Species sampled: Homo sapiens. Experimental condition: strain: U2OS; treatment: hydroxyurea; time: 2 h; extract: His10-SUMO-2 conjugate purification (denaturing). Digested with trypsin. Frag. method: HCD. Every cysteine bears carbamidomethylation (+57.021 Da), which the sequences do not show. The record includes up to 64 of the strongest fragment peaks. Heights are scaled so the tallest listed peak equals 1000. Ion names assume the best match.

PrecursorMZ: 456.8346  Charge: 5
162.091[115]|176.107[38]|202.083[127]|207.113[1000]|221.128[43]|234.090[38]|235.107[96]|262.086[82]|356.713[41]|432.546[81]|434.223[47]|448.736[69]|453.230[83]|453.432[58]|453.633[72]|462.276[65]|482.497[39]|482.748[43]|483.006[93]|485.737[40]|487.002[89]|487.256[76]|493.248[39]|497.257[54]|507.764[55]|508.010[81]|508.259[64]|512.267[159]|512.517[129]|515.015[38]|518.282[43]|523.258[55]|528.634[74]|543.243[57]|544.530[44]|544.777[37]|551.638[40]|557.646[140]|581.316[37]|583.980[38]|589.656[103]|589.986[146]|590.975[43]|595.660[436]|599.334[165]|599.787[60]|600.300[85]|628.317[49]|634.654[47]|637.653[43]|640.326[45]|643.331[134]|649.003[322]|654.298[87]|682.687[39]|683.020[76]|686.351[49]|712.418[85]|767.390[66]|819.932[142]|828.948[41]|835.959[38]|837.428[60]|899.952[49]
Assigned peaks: 434.223 is y4+, 528.634 is y13+++, 835.959 is y14++ +S, 557.646 is y14+++, 595.660 is y15+++ +N, 649.003 is y16+++ +C, 682.687 is y17+++ +T, 235.107 is b2+ +SF, 207.113 is a2+, 453.230 is parent-H2O^5, 453.432 is parent-NH3^5, 453.633 is parent-NH3^5 isotope, 683.020 is y17+++ isotope
Candidates, best first:
#1 SFTCNSHLVRHLRTHTGEK	probable
Mods: only the fixed ones | Error: +1.1 ppm | Backbone bonds with an ion: 6 of 18 | Observed mass: 2279.137 Da | Order not shown by the fragments: S1-F2, H7-H15, T16-K19